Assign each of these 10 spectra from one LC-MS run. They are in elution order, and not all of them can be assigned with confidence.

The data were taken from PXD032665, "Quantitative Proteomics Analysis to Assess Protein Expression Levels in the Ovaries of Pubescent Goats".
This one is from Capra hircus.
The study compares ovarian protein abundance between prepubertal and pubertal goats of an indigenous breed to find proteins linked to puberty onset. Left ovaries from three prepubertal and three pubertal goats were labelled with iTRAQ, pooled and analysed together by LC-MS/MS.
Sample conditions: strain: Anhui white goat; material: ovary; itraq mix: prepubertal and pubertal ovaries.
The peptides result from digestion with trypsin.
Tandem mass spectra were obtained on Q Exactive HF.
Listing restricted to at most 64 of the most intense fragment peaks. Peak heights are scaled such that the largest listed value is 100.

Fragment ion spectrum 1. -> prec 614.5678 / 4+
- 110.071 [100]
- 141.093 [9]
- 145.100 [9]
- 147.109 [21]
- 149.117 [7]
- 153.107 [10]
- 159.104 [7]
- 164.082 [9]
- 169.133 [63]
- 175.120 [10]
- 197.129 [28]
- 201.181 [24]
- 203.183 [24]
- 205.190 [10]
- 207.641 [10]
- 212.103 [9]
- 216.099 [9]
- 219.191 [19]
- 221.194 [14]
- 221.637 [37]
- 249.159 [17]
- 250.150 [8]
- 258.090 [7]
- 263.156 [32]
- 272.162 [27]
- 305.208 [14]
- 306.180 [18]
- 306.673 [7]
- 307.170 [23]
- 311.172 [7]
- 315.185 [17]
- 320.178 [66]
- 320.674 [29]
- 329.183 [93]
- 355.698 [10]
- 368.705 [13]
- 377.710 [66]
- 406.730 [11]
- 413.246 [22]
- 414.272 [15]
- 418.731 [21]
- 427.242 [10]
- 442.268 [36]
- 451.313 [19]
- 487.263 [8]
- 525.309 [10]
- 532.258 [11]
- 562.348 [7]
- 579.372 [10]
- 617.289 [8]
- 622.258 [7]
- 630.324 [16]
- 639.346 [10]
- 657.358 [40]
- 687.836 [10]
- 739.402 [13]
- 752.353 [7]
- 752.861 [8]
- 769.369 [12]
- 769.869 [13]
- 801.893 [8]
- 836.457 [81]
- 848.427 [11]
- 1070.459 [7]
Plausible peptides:
  (itraq8)-HTNPVVEN(deam)GQTHPC(cam)QK(itraq8) (99%)
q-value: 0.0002
Observed mass: 2454.242 Da
Peak identities:
ion	m/z
imm H	110.071
b3 2+	329.183
y4	836.457
b4 2+	377.710
b3-H2O 2+	320.178
internal-PV-CO	169.133
b3	657.358
b1 2+	221.637
b1	442.268
b2-H2O 2+	263.156
internal-PV	197.129
b2 2+	272.162
y4 2+	418.731
y1	451.313
y8 2+	630.324
a1	414.272
whole tag	305.208
y3	739.402
b4-H2O 2+	368.705
b2-H2O	525.309
y9 2+	687.836
b3-H2O	639.346
y2	579.372
b5 2+	427.242
internal-TN	216.099
internal-NP	212.103
y10 2+ M+1	752.861
y5 2+	487.263
y11 2+	801.893
internal-PC(cam)	258.090
internal-NPV	311.172
y10 2+	752.353
y2-NH3	562.348

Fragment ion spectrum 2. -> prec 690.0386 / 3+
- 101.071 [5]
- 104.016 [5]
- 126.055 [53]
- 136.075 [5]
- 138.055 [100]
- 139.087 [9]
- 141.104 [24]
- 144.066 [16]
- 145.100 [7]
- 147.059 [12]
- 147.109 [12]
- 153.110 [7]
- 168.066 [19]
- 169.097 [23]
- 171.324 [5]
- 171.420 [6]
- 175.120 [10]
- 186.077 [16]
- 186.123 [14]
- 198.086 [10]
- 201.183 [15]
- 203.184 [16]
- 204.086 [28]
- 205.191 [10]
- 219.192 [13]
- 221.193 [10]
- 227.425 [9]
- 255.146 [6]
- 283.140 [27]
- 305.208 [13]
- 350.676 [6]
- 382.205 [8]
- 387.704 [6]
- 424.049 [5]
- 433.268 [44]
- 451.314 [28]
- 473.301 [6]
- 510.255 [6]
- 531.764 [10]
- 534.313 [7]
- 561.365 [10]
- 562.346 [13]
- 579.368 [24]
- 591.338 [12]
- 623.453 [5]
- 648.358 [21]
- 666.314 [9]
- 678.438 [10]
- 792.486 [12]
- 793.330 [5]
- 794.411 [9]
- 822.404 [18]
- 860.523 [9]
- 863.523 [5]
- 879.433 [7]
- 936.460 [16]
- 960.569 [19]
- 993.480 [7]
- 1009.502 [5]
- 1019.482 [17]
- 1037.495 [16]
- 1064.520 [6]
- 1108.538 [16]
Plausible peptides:
  (itraq8)-QTGGC(pam)GGTAPANVQK(itraq8) (90%)
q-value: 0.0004
Observed mass: 2067.094 Da
Peak identities:
ion	m/z
b1	433.268
y1	451.314
internal-PAN	283.140
y2	579.368
b4	648.358
y6	960.569
b5	822.404
b8-H2O	1019.482
b7	936.460
b8	1037.495
b9	1108.538
y2-NH3	562.346
y4	792.486
b3	591.338
y2-H2O	561.365
y3	678.438
a5	794.411
internal-PANV	382.205
b2	534.313
b6	879.433
a8	1009.502
y5	863.523
imm Q	101.071

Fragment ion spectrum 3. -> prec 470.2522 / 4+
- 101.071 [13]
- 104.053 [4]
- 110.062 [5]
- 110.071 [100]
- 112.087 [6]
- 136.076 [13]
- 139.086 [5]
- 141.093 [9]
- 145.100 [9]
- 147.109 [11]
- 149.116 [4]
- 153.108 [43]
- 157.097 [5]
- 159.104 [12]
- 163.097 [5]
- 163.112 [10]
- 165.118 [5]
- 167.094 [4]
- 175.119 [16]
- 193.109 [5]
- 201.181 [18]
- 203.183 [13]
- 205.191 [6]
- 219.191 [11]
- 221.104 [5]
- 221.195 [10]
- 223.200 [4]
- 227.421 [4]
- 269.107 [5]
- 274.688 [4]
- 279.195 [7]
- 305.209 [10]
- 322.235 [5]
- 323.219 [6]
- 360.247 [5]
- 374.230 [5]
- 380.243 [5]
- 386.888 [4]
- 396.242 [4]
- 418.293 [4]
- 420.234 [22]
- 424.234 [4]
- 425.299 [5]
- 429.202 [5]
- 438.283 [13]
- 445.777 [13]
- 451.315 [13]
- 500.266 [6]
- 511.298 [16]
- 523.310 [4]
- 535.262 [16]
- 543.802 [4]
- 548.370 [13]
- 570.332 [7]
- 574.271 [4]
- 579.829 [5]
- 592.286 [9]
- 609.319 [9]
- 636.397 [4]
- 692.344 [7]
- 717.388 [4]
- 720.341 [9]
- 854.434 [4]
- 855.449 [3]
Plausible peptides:
  (itraq8)-DN(deam)GQHMWRPK(itraq8) (99%)
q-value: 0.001
Observed mass: 1876.980 Da
Peak identities:
ion	m/z
imm H	110.071
b1	420.234
y5 2+	511.298
b2	535.262
imm Q	101.071
y2	548.370
y4 2+	445.777
y1	451.315
whole tag	305.209
b4	720.341
b3	592.286
a4	692.344
imm R-NH3	112.087
y6 2+	579.829
b5 2+	429.202
y6 3+	386.888
b3-H2O	574.271
imm M	104.053
y2 2+	274.688

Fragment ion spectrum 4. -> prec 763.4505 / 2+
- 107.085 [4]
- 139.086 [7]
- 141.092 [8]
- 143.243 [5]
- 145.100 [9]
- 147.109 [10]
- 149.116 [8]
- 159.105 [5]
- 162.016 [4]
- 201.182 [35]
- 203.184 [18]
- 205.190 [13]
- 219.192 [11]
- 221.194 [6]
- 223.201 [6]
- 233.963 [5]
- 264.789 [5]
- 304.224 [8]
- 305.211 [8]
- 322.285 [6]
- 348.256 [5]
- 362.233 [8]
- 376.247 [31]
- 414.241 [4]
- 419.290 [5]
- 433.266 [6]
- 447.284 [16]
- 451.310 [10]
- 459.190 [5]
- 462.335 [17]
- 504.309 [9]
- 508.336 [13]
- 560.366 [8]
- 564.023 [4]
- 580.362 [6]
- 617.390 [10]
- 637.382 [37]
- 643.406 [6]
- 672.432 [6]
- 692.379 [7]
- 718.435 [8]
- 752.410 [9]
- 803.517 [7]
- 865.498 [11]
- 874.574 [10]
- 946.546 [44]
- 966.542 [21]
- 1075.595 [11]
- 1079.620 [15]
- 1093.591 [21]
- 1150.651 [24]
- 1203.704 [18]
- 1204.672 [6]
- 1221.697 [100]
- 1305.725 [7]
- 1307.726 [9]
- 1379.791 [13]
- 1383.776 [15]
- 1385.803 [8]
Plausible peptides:
  (itraq8)-AALTID(cam)EK(itraq8) (60%)
  (itraq8)-AALTIDE(cam)K(itraq8) (15%)
Too few site-determining ions to place the modification firmly.
Observed mass: 1524.886 Da
Peak identities (first sequence):
ion	m/z
b6	946.546
b1	376.247
y7	1150.651
y5	966.542
b2	447.284
y6	1079.620
y4	865.498
b7	1075.595
y1	451.310
y3	752.410
whole tag	305.211
b3	560.366
y2	580.362
b4-H2O	643.406
a1	348.256
a2	419.290

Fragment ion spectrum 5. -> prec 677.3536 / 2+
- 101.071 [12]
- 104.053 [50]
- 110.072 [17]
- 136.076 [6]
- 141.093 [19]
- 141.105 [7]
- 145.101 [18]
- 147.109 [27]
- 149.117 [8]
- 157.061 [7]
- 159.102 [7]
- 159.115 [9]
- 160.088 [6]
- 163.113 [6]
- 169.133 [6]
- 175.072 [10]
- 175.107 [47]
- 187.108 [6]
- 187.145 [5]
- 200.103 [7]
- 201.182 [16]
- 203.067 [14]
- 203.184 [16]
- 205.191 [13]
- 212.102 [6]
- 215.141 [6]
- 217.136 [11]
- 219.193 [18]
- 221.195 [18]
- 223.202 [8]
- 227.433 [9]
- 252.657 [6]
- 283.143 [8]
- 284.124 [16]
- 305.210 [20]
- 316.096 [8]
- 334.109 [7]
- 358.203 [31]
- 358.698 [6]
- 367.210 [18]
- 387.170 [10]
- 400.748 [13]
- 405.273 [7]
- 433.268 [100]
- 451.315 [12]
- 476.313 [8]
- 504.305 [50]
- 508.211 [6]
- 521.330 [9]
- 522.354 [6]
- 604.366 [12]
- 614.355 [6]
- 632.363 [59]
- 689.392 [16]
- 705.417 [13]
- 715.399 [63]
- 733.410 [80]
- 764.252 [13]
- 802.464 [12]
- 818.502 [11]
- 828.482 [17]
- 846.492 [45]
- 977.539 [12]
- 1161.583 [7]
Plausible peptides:
  (itraq8)-QAQTLMN(deam)SVG (85%)
  (itraq8)-QAQTLMNSVG as its M+1 isotope (5%)
Deamidation and a 13C precursor both add about 1 Da.
Observed mass: 1352.693 Da
Peak identities (first sequence):
ion	m/z
b1	433.268
b4	733.410
b4-H2O	715.399
b3	632.363
b2	504.305
imm M	104.053
y2	175.107
b5	846.492
whole tag	305.210
b5-H2O	828.482
a4	705.417
b6	977.539
a3	604.366
imm Q	101.071
a5	818.502
a2	476.313
a1	405.273
internal-AQ	200.103
b8-H2O	1161.583
b3-H2O	614.355
internal-SV	187.108

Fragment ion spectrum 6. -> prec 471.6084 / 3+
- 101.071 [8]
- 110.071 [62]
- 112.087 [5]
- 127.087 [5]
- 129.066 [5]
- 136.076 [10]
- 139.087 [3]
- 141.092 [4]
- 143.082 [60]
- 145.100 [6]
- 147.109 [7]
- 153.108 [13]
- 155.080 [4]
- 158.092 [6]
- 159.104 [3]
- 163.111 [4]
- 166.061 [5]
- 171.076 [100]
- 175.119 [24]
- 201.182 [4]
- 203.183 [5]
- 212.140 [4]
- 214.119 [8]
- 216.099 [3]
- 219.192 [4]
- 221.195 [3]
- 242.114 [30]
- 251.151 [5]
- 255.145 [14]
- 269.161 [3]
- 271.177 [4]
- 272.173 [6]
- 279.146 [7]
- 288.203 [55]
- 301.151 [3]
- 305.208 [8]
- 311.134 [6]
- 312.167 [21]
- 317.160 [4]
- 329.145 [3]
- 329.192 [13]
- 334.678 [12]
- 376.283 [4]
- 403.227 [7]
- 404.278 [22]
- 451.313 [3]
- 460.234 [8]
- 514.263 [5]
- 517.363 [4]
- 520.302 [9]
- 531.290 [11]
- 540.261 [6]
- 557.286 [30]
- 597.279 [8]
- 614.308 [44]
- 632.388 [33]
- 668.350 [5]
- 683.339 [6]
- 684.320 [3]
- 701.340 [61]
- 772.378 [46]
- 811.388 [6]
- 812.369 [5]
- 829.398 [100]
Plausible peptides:
  (itraq8)-VLDIHQN(deam)LR (99%)
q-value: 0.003
Observed mass: 1411.803 Da
Peak identities:
ion	m/z
imm H	110.071
y2	288.203
b3	632.388
y1	175.119
b1	404.278
y5 2+	334.678
y4	531.290
imm Q	101.071
y3	403.227
y1-NH3	158.092
imm R-NH3	112.087
y4-NH3	514.263
y5	668.350
b2	517.363
a1	376.283
y2-NH3	271.177

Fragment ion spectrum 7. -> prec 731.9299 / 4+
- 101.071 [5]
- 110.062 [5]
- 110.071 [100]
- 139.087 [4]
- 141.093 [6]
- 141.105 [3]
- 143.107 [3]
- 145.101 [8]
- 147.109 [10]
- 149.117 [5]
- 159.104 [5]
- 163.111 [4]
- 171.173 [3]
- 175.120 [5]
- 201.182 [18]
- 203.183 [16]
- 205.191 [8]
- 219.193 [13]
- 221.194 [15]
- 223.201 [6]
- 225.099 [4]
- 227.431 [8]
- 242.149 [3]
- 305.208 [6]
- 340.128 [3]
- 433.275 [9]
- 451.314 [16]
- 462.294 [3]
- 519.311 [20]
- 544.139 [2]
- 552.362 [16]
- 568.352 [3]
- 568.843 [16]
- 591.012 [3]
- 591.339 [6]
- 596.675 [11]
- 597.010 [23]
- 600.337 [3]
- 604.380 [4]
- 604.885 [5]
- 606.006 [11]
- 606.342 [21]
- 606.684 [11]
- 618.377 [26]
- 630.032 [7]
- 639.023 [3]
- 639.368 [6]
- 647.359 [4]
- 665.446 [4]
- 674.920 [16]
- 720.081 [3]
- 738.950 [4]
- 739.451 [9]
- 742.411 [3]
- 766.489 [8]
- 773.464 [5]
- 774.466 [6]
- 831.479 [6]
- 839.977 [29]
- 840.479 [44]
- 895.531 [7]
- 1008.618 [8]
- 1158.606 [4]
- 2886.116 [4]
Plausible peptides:
  (itraq8)-QK(itraq8)GDVVLQSDHVIETLTK(itraq8) as its M+2 isotope (99%)
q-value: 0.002
Observed mass: 2923.690 Da (M+2 peak)
Peak identities:
ion	m/z
imm H	110.071
b10 2+ M+1	840.479
b10 2+	839.977
b6 2+	618.377
b11 3+ M+1	606.342
b4 2+	519.311
b5 2+	568.843
y1	451.314
b7 2+	674.920
y2	552.362
b11 3+	606.006
b8 2+ M+1	739.451
y4	766.489
y6	1008.618
y5	895.531
whole tag	305.208
imm Q	101.071
b9-H2O 2+	773.464
y3	665.446
b8 2+	738.950
b12 3+	639.023
internal-LQ	242.149

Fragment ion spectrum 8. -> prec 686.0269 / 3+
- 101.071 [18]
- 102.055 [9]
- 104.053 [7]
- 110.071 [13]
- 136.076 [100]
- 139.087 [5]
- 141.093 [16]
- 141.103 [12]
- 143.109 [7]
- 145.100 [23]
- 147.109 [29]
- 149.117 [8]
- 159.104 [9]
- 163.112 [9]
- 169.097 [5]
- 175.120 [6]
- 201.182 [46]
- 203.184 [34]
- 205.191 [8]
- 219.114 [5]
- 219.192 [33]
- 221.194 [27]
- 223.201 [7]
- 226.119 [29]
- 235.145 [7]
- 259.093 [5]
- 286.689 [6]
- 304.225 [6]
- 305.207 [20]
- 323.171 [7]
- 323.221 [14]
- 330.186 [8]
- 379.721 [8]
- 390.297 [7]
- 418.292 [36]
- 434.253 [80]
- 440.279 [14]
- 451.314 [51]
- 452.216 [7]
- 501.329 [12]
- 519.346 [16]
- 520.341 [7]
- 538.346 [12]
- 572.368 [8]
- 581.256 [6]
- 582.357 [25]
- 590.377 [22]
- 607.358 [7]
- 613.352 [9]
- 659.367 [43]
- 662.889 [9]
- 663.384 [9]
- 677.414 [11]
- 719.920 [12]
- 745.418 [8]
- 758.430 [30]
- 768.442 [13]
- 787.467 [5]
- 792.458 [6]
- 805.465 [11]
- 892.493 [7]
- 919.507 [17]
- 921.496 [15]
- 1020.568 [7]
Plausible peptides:
  (itraq8)-LTASQNFDEYMK(itraq8) as its M+1 isotope (99%)
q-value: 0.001
Observed mass: 2055.059 Da (M+1 peak)
Peak identities:
ion	m/z
imm Y	136.076
y1	451.314
b1	418.292
y2	582.357
b3	590.377
whole tag	305.207
imm Q	101.071
b6	919.507
b2	519.346
b2-H2O	501.329
b4	677.414
b5	805.465
imm E	102.055
y3	745.418
b3-H2O	572.368
imm M	104.053
a1	390.297

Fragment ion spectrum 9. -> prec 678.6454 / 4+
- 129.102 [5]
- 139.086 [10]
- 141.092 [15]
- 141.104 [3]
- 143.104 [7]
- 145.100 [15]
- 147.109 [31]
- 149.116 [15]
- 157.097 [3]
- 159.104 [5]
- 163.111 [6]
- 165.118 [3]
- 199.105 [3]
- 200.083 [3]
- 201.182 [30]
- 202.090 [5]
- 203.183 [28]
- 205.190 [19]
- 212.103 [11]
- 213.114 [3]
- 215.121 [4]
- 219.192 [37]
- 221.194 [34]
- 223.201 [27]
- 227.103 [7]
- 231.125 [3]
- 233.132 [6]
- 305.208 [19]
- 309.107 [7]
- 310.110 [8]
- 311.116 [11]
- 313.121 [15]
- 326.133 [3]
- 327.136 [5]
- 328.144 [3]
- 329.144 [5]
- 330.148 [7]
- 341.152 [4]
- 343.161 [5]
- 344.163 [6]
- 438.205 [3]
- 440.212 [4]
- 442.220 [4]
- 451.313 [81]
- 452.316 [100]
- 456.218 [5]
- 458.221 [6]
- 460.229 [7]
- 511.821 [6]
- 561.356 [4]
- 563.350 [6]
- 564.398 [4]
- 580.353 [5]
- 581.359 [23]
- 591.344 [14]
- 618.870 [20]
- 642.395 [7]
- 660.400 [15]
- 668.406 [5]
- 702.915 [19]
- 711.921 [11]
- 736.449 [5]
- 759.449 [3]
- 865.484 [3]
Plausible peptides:
  (itraq8)-VK(itraq8)GEVDVSLPNVEGDLK(itraq8) as its M+1 isotope (65%)
  (itraq8)-VK(itraq8)GEVDVSLPN(deam)VEGDLK(itraq8) (35%)
Deamidation and a 13C precursor both add about 1 Da.
Observed mass: 2710.552 Da (M+1 peak)
Peak identities (first sequence):
ion	m/z
y1	451.313
b6 2+	618.870
b8-H2O 2+	702.915
whole tag	305.208
b8 2+	711.921
b4 2+	511.821
b7 2+	668.406
y4	736.449
internal-NVE	343.161
b5 2+	561.356
y2	564.398
internal-PNVE	440.212
b9-H2O 2+	759.449
y5	865.484

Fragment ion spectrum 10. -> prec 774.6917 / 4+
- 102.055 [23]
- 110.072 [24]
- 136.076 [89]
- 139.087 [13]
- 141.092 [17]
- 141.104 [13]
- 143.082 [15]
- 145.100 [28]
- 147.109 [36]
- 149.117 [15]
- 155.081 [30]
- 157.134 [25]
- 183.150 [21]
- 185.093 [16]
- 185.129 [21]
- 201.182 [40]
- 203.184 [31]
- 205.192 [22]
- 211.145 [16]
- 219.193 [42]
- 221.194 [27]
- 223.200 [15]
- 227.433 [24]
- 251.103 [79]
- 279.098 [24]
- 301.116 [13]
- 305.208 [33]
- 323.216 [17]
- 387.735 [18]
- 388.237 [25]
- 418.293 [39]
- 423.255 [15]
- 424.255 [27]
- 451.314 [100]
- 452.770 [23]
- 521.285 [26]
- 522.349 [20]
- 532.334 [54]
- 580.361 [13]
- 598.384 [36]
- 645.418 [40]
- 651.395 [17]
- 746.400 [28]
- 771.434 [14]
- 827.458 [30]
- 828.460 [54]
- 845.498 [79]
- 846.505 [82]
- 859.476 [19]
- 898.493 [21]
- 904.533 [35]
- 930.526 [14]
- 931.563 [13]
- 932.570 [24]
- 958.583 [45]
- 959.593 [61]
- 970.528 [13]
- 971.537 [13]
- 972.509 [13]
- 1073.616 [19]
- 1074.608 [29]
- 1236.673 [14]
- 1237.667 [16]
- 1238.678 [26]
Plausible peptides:
  (itraq8)-SEPGALAGTTPEPSGPLPLLPGVEAK(itraq8) as its M+2 isotope (90%)
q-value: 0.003
Observed mass: 3094.738 Da (M+2 peak)
Peak identities:
ion	m/z
y1	451.314
y6	904.533
whole tag	305.208
b5	746.400
b2	521.285
y23 2+	1238.678
imm E	102.055
y6 2+	452.770
y2	522.349
y19-H2O 2+	1073.616
b6	859.476
y3	651.395
b7	930.526